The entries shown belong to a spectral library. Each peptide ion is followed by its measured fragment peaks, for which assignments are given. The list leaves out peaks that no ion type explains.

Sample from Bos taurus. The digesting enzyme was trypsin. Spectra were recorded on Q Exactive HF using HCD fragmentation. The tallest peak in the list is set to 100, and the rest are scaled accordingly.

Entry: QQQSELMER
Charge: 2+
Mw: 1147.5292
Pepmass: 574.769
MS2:
158.092 (I=17) y1-NH3
175.119 (I=100) y1
239.114 (I=28) b2-H2O
240.097 (I=34) b2-NH3
287.134 (I=11) y2-NH3
304.159 (I=11) y2
368.153 (I=14) b3-NH3
435.201 (I=32) y3
437.702 (I=6) y7-H2O^2
501.737 (I=7) y8-H2O^2
548.286 (I=47) y4
565.764 (I=65) p-H2O^2
659.313 (I=7) y5-H2O
677.327 (I=30) y5
764.358 (I=74) y6
874.407 (I=10) y7-H2O
875.395 (I=26) y7-NH3
892.416 (I=60) y7
1020.475 (I=7) y8
$$$$
Reliability: 0.99